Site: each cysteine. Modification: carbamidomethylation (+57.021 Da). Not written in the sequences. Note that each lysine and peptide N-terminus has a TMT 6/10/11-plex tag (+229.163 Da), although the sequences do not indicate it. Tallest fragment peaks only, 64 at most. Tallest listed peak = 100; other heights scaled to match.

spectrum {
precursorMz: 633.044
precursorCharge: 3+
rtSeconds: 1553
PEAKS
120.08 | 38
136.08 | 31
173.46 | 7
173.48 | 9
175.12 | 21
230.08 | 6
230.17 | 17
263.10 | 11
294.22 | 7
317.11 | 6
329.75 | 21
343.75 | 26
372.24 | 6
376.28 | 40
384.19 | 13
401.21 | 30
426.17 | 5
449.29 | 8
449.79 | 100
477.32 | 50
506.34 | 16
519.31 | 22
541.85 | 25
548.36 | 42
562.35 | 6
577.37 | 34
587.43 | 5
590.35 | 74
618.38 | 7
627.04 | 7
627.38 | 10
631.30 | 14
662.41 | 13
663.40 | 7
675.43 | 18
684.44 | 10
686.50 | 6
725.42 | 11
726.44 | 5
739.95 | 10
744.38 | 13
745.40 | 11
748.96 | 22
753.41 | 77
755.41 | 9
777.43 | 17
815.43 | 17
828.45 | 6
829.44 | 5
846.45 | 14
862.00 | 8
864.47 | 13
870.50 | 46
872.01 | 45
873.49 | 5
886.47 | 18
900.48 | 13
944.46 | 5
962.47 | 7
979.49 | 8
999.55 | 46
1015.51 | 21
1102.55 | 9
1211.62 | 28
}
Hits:
1) KVPDLAALTEPER - 99%
PTMs: only the fixed ones; Backbone bonds with an ion: 10 of 12; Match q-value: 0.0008; Organism: Chlamydomonas reinhardtii; Residues whose order the peaks leave open: P3-D4, P11-E12
Assignments:
175.12  y1
230.17  tag ion
294.22  b1^2+
343.75  b2^2+
384.19  y3-NH3
401.21  y3
449.79  b4^2+
506.34  b5^2+
541.85  b6^2+
577.37  b7^2+
587.43  b1
627.04  parent-H2O^3+
627.38  parent-H2O^3+ isotope
631.30  y5
675.43  b9-H2O^2+
684.44  b9^2+
686.50  b2
739.95  b10-H2O^2+
748.96  b10^2+
815.43  y7
862.00  b12^2+
886.47  y8
999.55  y9
1211.62  y11

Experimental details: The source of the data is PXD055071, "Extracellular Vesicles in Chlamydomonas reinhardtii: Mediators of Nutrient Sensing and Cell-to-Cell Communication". Origin (species): Chlamydomonas reinhardtii. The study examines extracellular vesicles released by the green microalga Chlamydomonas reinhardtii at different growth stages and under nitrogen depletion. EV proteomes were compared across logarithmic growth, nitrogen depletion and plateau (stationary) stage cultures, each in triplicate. The protease here was trypsin. Run on Orbitrap Fusion, fragmented with HCD.